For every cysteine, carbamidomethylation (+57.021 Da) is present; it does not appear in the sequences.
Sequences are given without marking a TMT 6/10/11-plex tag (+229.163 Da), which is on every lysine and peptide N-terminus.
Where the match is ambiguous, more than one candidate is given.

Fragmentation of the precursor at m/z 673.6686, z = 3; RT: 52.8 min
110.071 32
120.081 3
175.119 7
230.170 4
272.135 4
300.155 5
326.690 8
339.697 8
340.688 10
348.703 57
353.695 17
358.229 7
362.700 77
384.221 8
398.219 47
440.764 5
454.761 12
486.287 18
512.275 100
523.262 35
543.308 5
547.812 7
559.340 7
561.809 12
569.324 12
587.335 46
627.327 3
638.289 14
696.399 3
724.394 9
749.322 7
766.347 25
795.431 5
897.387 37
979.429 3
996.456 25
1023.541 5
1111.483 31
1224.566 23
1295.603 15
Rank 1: QQTHALDVMQDSFNR, very strong
Precursor mass error: -0.1 ppm; Explained intensity: 86%; Cleavages seen: 12 of 14; Protein match: Clusterin (CLU, A0ABI7ZKA1); Protein positions: 178-192; Organism: Felis catus; Residues whose order the peaks leave open: S12-N14
Fragment ions:
  512.275 b_7^2
  362.700 b_4^2
  398.219 b_5^2
  587.335 b_3
  897.387 y_7
  523.262 y_4
  110.071 imm. H
  1111.483 y_9
  766.347 y_6
  996.456 y_8
  1224.566 y_10
  486.287 b_2
  353.695 b_4-H2O^2
  1295.603 y_11
  638.289 y_5
  569.324 b_3-H2O
  561.809 b_8^2
  454.761 b_6^2
  724.394 b_4
  175.119 y_1
  358.229 b_1
  749.322 y_6-NH3
  559.340 a_3
  795.431 b_5
  300.155 internal ALD
  1023.541 b_7
  230.170 whole tag
  272.135 y_2-NH3
  696.399 a_4
  979.429 y_8-NH3
  627.327 b_9^2
  120.081 imm. F

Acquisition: Organism of origin: Felis catus. Sample details: material: kidney medulla. Digestion: trypsin. Acquired on Orbitrap Fusion Lumos.